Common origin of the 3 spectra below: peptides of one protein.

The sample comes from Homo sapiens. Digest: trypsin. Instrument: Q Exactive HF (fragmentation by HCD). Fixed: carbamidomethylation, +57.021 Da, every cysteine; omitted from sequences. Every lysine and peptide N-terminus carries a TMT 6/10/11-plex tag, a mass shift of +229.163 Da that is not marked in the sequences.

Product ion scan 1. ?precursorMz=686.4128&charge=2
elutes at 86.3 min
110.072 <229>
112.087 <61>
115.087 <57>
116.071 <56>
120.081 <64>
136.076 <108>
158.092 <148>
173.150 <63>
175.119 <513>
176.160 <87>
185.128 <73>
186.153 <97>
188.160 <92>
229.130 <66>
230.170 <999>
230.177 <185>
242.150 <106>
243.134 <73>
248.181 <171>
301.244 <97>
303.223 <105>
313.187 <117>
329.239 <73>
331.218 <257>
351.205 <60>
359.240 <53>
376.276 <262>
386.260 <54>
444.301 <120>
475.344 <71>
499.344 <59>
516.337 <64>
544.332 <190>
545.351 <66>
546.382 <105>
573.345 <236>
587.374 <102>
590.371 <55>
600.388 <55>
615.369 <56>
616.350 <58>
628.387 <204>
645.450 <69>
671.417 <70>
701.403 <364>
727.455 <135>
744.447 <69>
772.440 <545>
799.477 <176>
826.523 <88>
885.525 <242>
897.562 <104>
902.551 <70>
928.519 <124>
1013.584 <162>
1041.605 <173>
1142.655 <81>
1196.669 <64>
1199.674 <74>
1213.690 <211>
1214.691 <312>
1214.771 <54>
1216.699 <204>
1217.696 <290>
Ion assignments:
imm R-NH3	112.087
y1-NH3+	158.092
y1+	175.119
y2-NH3+	229.130
cleaved tag	230.170
a1+	303.223
QAL internal	313.187
b1+	331.218
y3+	359.240
b2+	444.301
a3+	545.351
b3+	573.345
y5+	600.388
y6+	671.417
b4+	701.403
a5+	744.447
b5+	772.440
y7+	799.477
b6+	885.525
y8+	928.519
b7+	1013.584
y9+	1041.605
Interpretation: TLEQALQLAR [0.99]

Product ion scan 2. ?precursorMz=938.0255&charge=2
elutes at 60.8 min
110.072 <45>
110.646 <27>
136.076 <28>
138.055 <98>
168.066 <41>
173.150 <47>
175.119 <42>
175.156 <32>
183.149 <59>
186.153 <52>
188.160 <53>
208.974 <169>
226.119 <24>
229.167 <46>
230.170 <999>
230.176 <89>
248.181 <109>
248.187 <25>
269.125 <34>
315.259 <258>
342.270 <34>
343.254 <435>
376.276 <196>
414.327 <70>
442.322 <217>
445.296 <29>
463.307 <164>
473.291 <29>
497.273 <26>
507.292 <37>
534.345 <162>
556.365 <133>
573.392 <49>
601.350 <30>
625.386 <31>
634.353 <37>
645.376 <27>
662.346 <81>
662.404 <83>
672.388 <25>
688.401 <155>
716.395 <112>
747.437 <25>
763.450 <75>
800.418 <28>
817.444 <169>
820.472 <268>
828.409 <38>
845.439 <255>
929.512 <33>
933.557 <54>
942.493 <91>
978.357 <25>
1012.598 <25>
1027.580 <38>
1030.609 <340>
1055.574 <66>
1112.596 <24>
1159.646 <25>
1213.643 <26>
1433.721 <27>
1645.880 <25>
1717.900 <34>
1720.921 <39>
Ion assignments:
cleaved tag	230.170
a1+	315.259
b1+	343.254
y1+	376.276
a2+	414.327
b2+	442.322
y2-H2O+	445.296
y2+	463.307
PIGTQ internal	497.273
y8-NH3++	507.292
y3+	534.345
b3+	556.365
y4-NH3+	645.376
y4+	662.404
a4+	688.401
b4+	716.395
y5+	763.450
a5+	817.444
y6+	820.472
b5-NH3+	828.409
b5+	845.439
prec-NH3++	929.512
y7+	933.557
b6+	942.493
y8-H2O+	1012.598
a7+	1027.580
y8+	1030.609
b7+	1055.574
b8+	1112.596
y9+	1159.646
b9+	1213.643
y11+	1433.721
Interpretation: LVNCEPIGTQASK [0.99]

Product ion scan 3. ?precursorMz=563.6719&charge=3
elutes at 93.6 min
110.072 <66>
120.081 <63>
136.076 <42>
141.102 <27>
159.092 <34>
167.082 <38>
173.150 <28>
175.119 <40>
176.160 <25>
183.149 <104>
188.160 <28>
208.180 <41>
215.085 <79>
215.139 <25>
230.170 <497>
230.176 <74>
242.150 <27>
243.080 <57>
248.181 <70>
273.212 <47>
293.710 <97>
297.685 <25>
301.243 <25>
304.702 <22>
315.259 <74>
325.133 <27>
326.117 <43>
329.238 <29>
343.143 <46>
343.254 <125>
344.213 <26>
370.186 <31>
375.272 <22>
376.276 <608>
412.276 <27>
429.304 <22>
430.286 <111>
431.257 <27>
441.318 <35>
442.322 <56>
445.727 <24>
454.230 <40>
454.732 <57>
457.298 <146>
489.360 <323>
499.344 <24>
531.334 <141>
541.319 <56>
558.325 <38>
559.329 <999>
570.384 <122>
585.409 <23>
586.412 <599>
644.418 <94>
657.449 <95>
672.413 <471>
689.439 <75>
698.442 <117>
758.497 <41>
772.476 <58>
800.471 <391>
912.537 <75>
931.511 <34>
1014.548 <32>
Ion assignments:
cleaved tag	230.170
IQ internal	242.150
y3++	293.710
a1+	315.259
b1+	343.254
y1+	376.276
b2-H2O+	412.276
b2+	430.286
y2+	489.360
a3+	531.334
b3-H2O+	541.319
b3+	559.329
y3+	586.412
a4+	644.418
y4+	657.449
b4+	672.413
y5+	758.497
a5+	772.476
b5+	800.471
b6+	931.511
b7-H2O+	1014.548
Interpretation: ISEIQMTAPLK [0.99]

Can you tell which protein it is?
Dystonin (DST, Q03001).